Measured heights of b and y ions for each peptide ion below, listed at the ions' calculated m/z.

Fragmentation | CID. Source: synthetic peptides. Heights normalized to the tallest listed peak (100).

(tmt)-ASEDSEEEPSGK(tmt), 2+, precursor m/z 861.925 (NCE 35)
301.207   5.3 = b1
376.276   8.5 = y1
388.239   5.3 = b2
433.297   8.5 = y2
502.759   2.1 = y7^2+
517.282   10.6 = b3
520.329   3.2 = y3
546.275   1.1 = y8^2+
617.382   100.0 = y4
632.309   94.7 = b4
668.309   1.1 = y10^2+
711.825   3.2 = y11^2+
719.341   9.6 = b5
746.425   20.2 = y5
875.467   11.7 = y6
977.426   29.8 = b7
1004.510   8.5 = y7
1091.542   96.8 = y8
1106.469   86.2 = b8
1203.521   3.2 = b9
1206.569   17.0 = y9
1290.553   6.4 = b10
1335.611   5.3 = y10
1347.575   5.3 = b11
1422.643   9.6 = y11

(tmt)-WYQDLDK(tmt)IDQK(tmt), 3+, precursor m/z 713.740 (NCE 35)
376.276   4.0 = y1
416.250   7.0 = b1
504.334   46.0 = y2
545.355   89.0 = y5^2+
579.313   6.0 = b2
602.869   4.0 = y6^2+
619.361   11.0 = y3
659.411   43.0 = y7^2+
704.387   8.0 = b7^2+
707.371   2.0 = b3
732.445   6.0 = y4
760.929   12.0 = b8^2+
780.953   4.0 = y9^2+
818.443   100.0 = b9^2+
822.398   36.0 = b4
862.485   24.0 = y10^2+
882.472   6.0 = b10^2+
935.482   5.0 = b5
1050.509   36.0 = b6
1089.703   2.0 = y5

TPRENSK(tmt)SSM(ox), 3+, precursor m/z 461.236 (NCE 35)
166.053   24.0 = y1
253.085   15.0 = y2
299.651   1.0 = b5^2+
340.117   15.0 = y3
343.167   2.0 = b6^2+
355.209   2.0 = b3
392.707   4.0 = y5^2+
449.729   65.0 = y6^2+
484.251   2.0 = b4
514.250   5.0 = y7^2+
521.796   89.0 = b7^2+
565.312   84.0 = b8^2+
592.301   11.0 = y8^2+
598.294   6.0 = b5
608.828   100.0 = b9^2+
640.827   10.0 = y9^2+
685.326   2.0 = b6
697.375   1.0 = y4